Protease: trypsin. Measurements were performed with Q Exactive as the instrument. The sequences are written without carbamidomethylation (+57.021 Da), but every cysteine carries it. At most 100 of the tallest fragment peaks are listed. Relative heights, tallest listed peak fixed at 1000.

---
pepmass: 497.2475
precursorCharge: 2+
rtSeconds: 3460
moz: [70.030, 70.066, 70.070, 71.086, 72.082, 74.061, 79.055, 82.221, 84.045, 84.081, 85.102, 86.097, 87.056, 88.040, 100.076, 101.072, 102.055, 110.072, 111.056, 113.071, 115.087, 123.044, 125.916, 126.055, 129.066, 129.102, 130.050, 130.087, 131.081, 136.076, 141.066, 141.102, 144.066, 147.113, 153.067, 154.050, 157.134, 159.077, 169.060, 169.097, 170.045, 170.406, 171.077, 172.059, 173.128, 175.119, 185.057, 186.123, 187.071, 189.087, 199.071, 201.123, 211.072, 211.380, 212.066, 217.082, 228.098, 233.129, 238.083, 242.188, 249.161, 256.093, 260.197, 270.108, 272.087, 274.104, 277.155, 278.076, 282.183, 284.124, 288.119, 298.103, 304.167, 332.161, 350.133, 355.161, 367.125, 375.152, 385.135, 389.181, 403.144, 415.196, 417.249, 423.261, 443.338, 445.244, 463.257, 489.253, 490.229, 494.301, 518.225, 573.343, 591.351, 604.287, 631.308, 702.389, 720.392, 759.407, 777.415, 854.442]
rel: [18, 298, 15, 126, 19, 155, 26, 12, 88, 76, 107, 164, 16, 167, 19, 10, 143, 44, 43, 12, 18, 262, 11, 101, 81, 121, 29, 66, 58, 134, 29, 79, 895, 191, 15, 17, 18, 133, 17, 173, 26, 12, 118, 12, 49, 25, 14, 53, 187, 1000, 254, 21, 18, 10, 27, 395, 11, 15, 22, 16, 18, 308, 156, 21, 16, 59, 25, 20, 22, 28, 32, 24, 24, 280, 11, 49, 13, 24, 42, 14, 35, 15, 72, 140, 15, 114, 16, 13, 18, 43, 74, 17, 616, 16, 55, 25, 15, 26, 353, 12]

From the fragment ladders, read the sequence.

At charge 2+, a precursor m/z of 497.2475 gives a neutral mass of 992.480 Da.

y-ion ladder, read starting at the C-terminus, from H2O plus a proton (19.018):
y1 147.113: +128.095 = K
y2 260.197: +113.084 = L/I
y3 423.261: +163.064 = Y
y4 494.301: +71.040 = A
y5 591.351: +97.050 = P
y6 720.392: +129.041 = E
y7 777.415: +57.023 = G
From the final y ion to the whole peptide (MH+): 216.07 = a gap consistent with D + T, or E + S

b series from the N-terminal end, starting value H+ (1.007):
b2 217.082: +216.075 = a gap consistent with D + T, or E + S
b3 274.104: +57.022 = G
b4 403.144: +129.040 = E

Combined: [gap 216.075]GEPAYLK. These steps give only the mass of each gap. L stands for leucine or isoleucine, which have the same mass.

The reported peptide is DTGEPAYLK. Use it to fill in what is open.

The gap of 216.075 is DT, calculated 216.075.
Its calculated mass is 992.481 Da, and the precursor gives 992.480.

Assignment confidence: firm, 99%
Matched peaks: 70.07 (imm(P)); 74.06 (imm(T)); 84.05 (imm(E-H2O)); 84.08 (imm(K-NH3)); 86.10 (imm(L/I)); 88.04 (a1); 102.06 (imm(E)); 129.10 (y1-H2O); 130.09 (y1-NH3); 131.08 (internal TG-CO); 136.08 (imm(Y)); 141.07 (internal TG-H2O); 141.10 (internal PA-CO); 147.11 (y1); 159.08 (internal TG); 169.06 (internal GE-H2O); 169.10 (internal PA); 187.07 (internal GE); 189.09 (a2); 199.07 (b2-H2O); 217.08 (b2); 242.19 (y2-H2O); 249.16 (internal YL-CO); 256.09 (b3-H2O); 260.20 (y2); 270.11 (internal TGE-H2O); 274.10 (b3); 277.16 (internal YL); 284.12 (internal GEP); 288.12 (internal TGE); 332.16 (internal PAY); 355.16 (internal GEPA); 375.15 (a4); 385.14 (b4-H2O); 403.14 (b4); 423.26 (y3); 445.24 (internal PAYL); 494.30 (y4); 591.35 (y5); 702.39 (y6-H2O); 720.39 (y6); 759.41 (y7-H2O); 777.42 (y7)